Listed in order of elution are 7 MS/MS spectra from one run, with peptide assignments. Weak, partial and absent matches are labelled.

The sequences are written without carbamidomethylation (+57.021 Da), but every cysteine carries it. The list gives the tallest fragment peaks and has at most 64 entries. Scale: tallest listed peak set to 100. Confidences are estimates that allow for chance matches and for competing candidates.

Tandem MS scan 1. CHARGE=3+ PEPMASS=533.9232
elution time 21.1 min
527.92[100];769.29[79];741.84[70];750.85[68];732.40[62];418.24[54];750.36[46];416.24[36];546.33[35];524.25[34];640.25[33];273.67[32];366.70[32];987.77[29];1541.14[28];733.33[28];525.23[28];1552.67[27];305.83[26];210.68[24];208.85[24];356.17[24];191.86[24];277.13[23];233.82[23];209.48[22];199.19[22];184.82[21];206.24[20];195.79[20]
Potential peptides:
- VGGSSEVEVGEKKDR and an aluminium ion in place of three protons (+23.958 Da), position not fixed by the fragments 40%
Fragment matches:
527.92[100] = p-H2O³⁺;769.29[79] = b8;741.84[70] = y14-H2O²⁺;750.85[68] = y14²⁺;732.40[62] = y6;418.24[54] = y3;750.36[46] = unknown;416.24[36] = y7²⁺;546.33[35] = y4;524.25[34] = unknown;640.25[33] = b7;273.67[32] = y4²⁺;366.70[32] = y6²⁺;987.77[29] = unknown;1541.14[28] = unknown;733.33[28] = unknown;525.23[28] = unknown;1552.67[27] = unknown;305.83[26] = unknown;210.68[24] = unknown;208.85[24] = unknown;356.17[24] = unknown;191.86[24] = unknown;277.13[23] = unknown;233.82[23] = unknown;209.48[22] = unknown;199.19[22] = unknown;184.82[21] = unknown;206.24[20] = unknown;195.79[20] = unknown

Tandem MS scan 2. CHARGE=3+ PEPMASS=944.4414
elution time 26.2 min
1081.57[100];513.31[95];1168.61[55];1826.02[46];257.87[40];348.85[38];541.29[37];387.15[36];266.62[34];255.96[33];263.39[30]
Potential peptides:
- APSQPSSSSTPSSDSSTASPSQQQPQIR via the M+1 peak 60%
Fragment matches:
1081.57[100] = y9;513.31[95] = y4;1168.61[55] = y10;1826.02[46] = unknown;257.87[40] = unknown;348.85[38] = unknown;541.29[37] = y9²⁺;387.15[36] = int PSSD;266.62[34] = unknown;255.96[33] = unknown;263.39[30] = unknown

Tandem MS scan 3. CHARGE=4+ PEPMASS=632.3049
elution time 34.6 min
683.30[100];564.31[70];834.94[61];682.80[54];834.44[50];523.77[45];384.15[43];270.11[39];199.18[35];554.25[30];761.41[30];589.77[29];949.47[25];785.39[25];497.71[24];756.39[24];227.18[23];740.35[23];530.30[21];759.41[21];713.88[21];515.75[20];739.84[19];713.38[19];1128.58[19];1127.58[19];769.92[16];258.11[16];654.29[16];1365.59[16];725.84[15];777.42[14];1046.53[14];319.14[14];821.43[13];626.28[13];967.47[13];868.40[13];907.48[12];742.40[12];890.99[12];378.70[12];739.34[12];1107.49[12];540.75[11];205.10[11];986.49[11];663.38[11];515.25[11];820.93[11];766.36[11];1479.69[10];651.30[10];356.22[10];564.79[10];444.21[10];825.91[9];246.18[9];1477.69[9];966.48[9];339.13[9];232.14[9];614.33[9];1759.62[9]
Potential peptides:
- SVEM(ox)HHEQLAEGLPGDNVGFNVK via the M+3 peak 98%
Fragment matches:
683.30[100] = b12²⁺ 13C;564.31[70] = y5;834.94[61] = unknown;682.80[54] = b12²⁺;834.44[50] = unknown;523.77[45] = y10²⁺;384.15[43] = int PGDN;270.11[39] = int PGD;199.18[35] = unknown;554.25[30] = b9²⁺;761.41[30] = unknown;589.77[29] = b10²⁺;949.47[25] = y9;785.39[25] = unknown;497.71[24] = b8²⁺;756.39[24] = unknown;227.18[23] = unknown;740.35[23] = b13²⁺ 13C2;530.30[21] = unknown;759.41[21] = unknown;713.88[21] = unknown;515.75[20] = y10-NH3²⁺ 13C;739.84[19] = b13²⁺ 13C;713.38[19] = unknown;1128.58[19] = unknown;1127.58[19] = unknown;769.92[16] = unknown;258.11[16] = int AEG;654.29[16] = b11²⁺;1365.59[16] = unknown;725.84[15] = unknown;777.42[14] = y7;1046.53[14] = y10;319.14[14] = int GFN;821.43[13] = unknown;626.28[13] = unknown;967.47[13] = unknown;868.40[13] = unknown;907.48[12] = unknown;742.40[12] = unknown;890.99[12] = unknown;378.70[12] = unknown;739.34[12] = b13²⁺;1107.49[12] = b9;540.75[11] = unknown;205.10[11] = unknown;986.49[11] = unknown;663.38[11] = y6;515.25[11] = y10-NH3²⁺;820.93[11] = unknown;766.36[11] = unknown;1479.69[10] = unknown;651.30[10] = unknown;356.22[10] = unknown;564.79[10] = unknown;444.21[10] = unknown;825.91[9] = unknown;246.18[9] = y2;1477.69[9] = unknown;966.48[9] = unknown;339.13[9] = unknown;232.14[9] = unknown;614.33[9] = unknown;1759.62[9] = unknown

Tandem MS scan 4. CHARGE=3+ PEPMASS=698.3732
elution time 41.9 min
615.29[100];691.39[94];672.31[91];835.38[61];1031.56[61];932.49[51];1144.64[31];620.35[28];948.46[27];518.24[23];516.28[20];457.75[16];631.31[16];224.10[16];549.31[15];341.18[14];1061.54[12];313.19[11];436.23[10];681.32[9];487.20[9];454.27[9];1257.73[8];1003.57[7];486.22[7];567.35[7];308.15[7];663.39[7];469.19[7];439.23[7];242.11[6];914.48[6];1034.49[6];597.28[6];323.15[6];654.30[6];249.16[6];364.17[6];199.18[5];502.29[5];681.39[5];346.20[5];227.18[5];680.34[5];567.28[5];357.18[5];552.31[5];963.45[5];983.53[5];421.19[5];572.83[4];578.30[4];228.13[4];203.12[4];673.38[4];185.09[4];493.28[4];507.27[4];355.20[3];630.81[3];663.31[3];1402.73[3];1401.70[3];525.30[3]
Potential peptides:
- HGGALLAAPSGVLLYGPPGCGK via the M+1 peak 99%
Fragment matches:
615.29[100] = y6;691.39[94] = b8;672.31[91] = y7;835.38[61] = y8;1031.56[61] = b12;932.49[51] = b11;1144.64[31] = b13;620.35[28] = b7;948.46[27] = y9;518.24[23] = y5;516.28[20] = b12²⁺;457.75[16] = b11-H2O²⁺;631.31[16] = unknown;224.10[16] = int PSG-H2O;549.31[15] = b6;341.18[14] = int PSGV;1061.54[12] = y10;313.19[11] = unknown;436.23[10] = b5;681.32[9] = unknown;487.20[9] = unknown;454.27[9] = int PSGVL;1257.73[8] = b14;1003.57[7] = a12;486.22[7] = unknown;567.35[7] = int PSGVLL;308.15[7] = y6²⁺;663.39[7] = a8;469.19[7] = int PPGCG;439.23[7] = unknown;242.11[6] = int PSG;914.48[6] = b11-H2O;1034.49[6] = unknown;597.28[6] = unknown;323.15[6] = b4;654.30[6] = unknown;249.16[6] = unknown;364.17[6] = y3;199.18[5] = int LL-CO;502.29[5] = unknown;681.39[5] = unknown;346.20[5] = b8²⁺;227.18[5] = int LL;680.34[5] = unknown;567.28[5] = unknown;357.18[5] = unknown;552.31[5] = unknown;963.45[5] = unknown;983.53[5] = unknown;421.19[5] = y4;572.83[4] = b13²⁺;578.30[4] = unknown;228.13[4] = unknown;203.12[4] = unknown;673.38[4] = b8-H2O;185.09[4] = int PS;493.28[4] = unknown;507.27[4] = unknown;355.20[3] = unknown;630.81[3] = unknown;663.31[3] = unknown;1402.73[3] = unknown;1401.70[3] = unknown;525.30[3] = unknown

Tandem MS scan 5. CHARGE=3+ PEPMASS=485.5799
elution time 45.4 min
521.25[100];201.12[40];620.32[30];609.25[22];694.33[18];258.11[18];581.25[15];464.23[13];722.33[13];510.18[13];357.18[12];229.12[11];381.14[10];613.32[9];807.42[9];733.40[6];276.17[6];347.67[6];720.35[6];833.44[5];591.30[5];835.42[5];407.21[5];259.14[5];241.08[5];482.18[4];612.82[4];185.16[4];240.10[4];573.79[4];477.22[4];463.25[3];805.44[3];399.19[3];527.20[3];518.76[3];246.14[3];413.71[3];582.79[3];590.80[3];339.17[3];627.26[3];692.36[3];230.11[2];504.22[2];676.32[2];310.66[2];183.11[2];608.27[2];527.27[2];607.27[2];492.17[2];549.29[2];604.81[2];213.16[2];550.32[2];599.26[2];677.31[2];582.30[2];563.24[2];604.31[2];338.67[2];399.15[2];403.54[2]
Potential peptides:
- DIQEVILVGGMTR + an aluminium ion in place of three protons (+23.958 Da) (site open) 90%
Fragment matches:
521.25[100] = y5;201.12[40] = a2;620.32[30] = y6;609.25[22] = b5;694.33[18] = a6;258.11[18] = unknown;581.25[15] = a5;464.23[13] = y4;722.33[13] = b6;510.18[13] = b4;357.18[12] = b3;229.12[11] = b2;381.14[10] = int QE(al)V;613.32[9] = unknown;807.42[9] = a7;733.40[6] = y7;276.17[6] = y2;347.67[6] = unknown;720.35[6] = unknown;833.44[5] = unknown;591.30[5] = unknown;835.42[5] = b7;407.21[5] = y3;259.14[5] = y2-NH3;241.08[5] = unknown;482.18[4] = a4;612.82[4] = unknown;185.16[4] = int VI-CO;240.10[4] = unknown;573.79[4] = unknown;477.22[4] = unknown;463.25[3] = unknown;805.44[3] = unknown;399.19[3] = unknown;527.20[3] = unknown;518.76[3] = unknown;246.14[3] = unknown;413.71[3] = unknown;582.79[3] = unknown;590.80[3] = unknown;339.17[3] = b3-H2O;627.26[3] = unknown;692.36[3] = unknown;230.11[2] = unknown;504.22[2] = y5-NH3;676.32[2] = unknown;310.66[2] = y6²⁺;183.11[2] = unknown;608.27[2] = unknown;527.27[2] = unknown;607.27[2] = unknown;492.17[2] = b4-H2O;549.29[2] = unknown;604.81[2] = y11-H2O²⁺;213.16[2] = int VI;550.32[2] = unknown;599.26[2] = unknown;677.31[2] = unknown;582.30[2] = unknown;563.24[2] = unknown;604.31[2] = unknown;338.67[2] = unknown;399.15[2] = unknown;403.54[2] = unknown

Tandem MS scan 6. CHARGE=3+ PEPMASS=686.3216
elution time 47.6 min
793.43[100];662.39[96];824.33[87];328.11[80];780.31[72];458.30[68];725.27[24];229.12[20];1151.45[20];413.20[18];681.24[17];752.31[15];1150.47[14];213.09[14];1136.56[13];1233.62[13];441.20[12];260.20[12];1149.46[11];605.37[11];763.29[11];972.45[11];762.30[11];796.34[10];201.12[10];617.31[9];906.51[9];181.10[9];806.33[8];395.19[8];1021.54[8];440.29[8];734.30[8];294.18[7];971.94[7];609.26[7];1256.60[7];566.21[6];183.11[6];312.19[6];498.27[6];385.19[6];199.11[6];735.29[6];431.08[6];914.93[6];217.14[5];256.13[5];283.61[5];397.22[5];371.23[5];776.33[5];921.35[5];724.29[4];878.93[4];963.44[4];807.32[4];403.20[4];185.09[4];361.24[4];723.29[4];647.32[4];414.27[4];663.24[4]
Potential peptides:
- IDATANDVPDDIMGFPTIK with an aluminium ion in place of three protons (+23.958 Da); the site is not settled 90%
Fragment matches:
793.43[100] = y7;662.39[96] = y6;824.33[87] = b8;328.11[80] = int PDD;780.31[72] = unknown;458.30[68] = y4;725.27[24] = b7;229.12[20] = b2;1151.45[20] = unknown;413.20[18] = unknown;681.24[17] = unknown;752.31[15] = unknown;1150.47[14] = unknown;213.09[14] = int PD;1136.56[13] = y10;1233.62[13] = y11;441.20[12] = int PDDI;260.20[12] = y2;1149.46[11] = unknown;605.37[11] = y5;763.29[11] = unknown;972.45[11] = unknown;762.30[11] = unknown;796.34[10] = a8;201.12[10] = a2;617.31[9] = y11²⁺;906.51[9] = y8;181.10[9] = int PT-H2O;806.33[8] = b8-H2O;395.19[8] = unknown;1021.54[8] = y9;440.29[8] = y4-H2O;734.30[8] = unknown;294.18[7] = y5-H2O²⁺;971.94[7] = unknown;609.26[7] = unknown;1256.60[7] = unknown;566.21[6] = unknown;183.11[6] = unknown;312.19[6] = int PTI;498.27[6] = unknown;385.19[6] = unknown;199.11[6] = int PT;735.29[6] = unknown;431.08[6] = unknown;914.93[6] = unknown;217.14[5] = unknown;256.13[5] = unknown;283.61[5] = unknown;397.22[5] = y7²⁺;371.23[5] = unknown;776.33[5] = unknown;921.35[5] = unknown;724.29[4] = unknown;878.93[4] = unknown;963.44[4] = y18-H2O²⁺;807.32[4] = b8-NH3;403.20[4] = int GFPT;185.09[4] = int PD-CO;361.24[4] = y3;723.29[4] = unknown;647.32[4] = unknown;414.27[4] = unknown;663.24[4] = unknown

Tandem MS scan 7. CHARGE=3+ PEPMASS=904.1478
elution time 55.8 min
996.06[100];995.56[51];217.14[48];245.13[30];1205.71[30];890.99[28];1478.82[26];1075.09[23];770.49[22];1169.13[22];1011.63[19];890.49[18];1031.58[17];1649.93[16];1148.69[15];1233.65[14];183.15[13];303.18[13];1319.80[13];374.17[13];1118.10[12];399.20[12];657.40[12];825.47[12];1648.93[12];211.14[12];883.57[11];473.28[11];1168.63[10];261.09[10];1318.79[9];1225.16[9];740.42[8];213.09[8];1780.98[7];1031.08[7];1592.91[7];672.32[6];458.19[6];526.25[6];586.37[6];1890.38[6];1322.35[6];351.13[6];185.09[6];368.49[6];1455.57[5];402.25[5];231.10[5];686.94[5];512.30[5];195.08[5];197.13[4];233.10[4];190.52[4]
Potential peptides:
- LMETSSAPIMGICLGHQLLALAVGAR via the M+1 peak 99%
Fragment matches:
996.06[100] = y19²⁺ 13C;995.56[51] = y19²⁺;217.14[48] = a2;245.13[30] = b2;1205.71[30] = y12;890.99[28] = y17²⁺ 13C;1478.82[26] = y14;1075.09[23] = unknown;770.49[22] = y8;1169.13[22] = y23²⁺ 13C;1011.63[19] = y10;890.49[18] = y17²⁺;1031.58[17] = y20²⁺ 13C;1649.93[16] = y16 13C;1148.69[15] = y11;1233.65[14] = unknown;183.15[13] = int PI-CO;303.18[13] = y3;1319.80[13] = y13 13C;374.17[13] = b3;1118.10[12] = y22²⁺;399.20[12] = int PIMG;657.40[12] = y7;825.47[12] = unknown;1648.93[12] = y16;211.14[12] = int PI;883.57[11] = y9;473.28[11] = y5;1168.63[10] = y23²⁺;261.09[10] = int ME;1318.79[9] = y13;1225.16[9] = unknown;740.42[8] = unknown;213.09[8] = int ET-H2O;1780.98[7] = unknown;1031.08[7] = y20²⁺;1592.91[7] = unknown;672.32[6] = int PIMGIC;458.19[6] = unknown;526.25[6] = unknown;586.37[6] = y6;1890.38[6] = unknown;1322.35[6] = unknown;351.13[6] = unknown;185.09[6] = unknown;368.49[6] = unknown;1455.57[5] = unknown;402.25[5] = y4;231.10[5] = int ET;686.94[5] = unknown;512.30[5] = unknown;195.08[5] = unknown;197.13[4] = unknown;233.10[4] = unknown;190.52[4] = unknown

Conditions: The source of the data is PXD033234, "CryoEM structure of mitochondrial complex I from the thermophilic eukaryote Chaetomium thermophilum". The sample derives from Thermochaetoides thermophila. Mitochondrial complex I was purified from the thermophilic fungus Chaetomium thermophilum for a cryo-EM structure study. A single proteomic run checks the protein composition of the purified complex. Sample details: material: purified mitochondrial complex I. Proteolytic enzyme: trypsin. Fragmentation: HCD; instrument: Orbitrap Fusion Lumos.